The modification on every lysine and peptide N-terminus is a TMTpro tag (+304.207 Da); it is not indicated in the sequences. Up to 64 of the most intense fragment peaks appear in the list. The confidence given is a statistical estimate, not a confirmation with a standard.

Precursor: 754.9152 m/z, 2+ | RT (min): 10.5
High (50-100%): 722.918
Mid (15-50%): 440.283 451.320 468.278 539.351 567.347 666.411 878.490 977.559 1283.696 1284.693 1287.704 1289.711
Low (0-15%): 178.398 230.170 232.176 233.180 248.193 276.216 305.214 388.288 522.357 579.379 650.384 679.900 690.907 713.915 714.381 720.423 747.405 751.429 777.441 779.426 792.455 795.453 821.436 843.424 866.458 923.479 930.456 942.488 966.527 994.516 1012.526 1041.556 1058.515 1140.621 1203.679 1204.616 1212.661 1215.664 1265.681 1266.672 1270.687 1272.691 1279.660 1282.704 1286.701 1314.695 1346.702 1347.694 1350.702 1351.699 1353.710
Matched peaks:
  451.320 y1
  522.357 y2
  579.379 y3
  666.411 y4
  795.453 y5
  942.488 y6
  1041.556 y7
  468.278 b1
  567.347 b2
  714.381 b3
  843.424 b4
  930.456 b5
  1058.515 b7
  777.441 y5-H2O
  878.490 y6-CH4SO
  977.559 y7-CH4SO
  650.384 b3-CH4SO
  779.426 b4-CH4SO
  866.458 b5-CH4SO
  923.479 b6-CH4SO
  994.516 b7-CH4SO
  440.283 a1
  539.351 a2
  722.918 prec-CH4SO++
  305.214 cleaved tag
Putative peptide: YVM(ox)ESGAK
Confidence: very high
Competing matches: none close
Elemental formula: C54[13C]14H111N11[15N]4O20S
Calculated mass: 1507.8202 Da
Share of listed intensity explained: 60%
Bonds covered: 7 of 7
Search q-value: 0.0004
Protein: Small ribosomal subunit protein uS3 (RPS3, P05750)
Residues: 125-132
Neutral mass: 1507.816 Da
Order not shown by the fragments: none

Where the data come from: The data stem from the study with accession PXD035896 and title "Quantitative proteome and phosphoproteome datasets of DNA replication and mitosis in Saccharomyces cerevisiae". The origin of the sample is Saccharomyces cerevisiae. The study profiles proteome and phosphoproteome changes during S-phase progression and mitotic arrest in budding yeast. Triplicate cultures were synchronized in G1 with alpha factor and released into fresh medium (harvested at 30 and 40 min, early and late S-phase) or into nocodazole (harvested at 90 min, mitotic arrest). Samples were multiplexed with TMT isobaric tags. Cells harvested by centrifugation, rinsed with 20% TCA, digested, TMT-labelled and multiplexed; proteome and phosphopeptide-enriched fractions analysed on Orbitrap Fusion Lumos and Orbitrap Eclipse. Sample details: strain: W303; material: cells; genotype: wild type; medium: YEPD (yeast extract, peptone, glucose); method: TMT isobaric labelling. The digesting enzyme was trypsin. The data were collected using HCD fragmentation.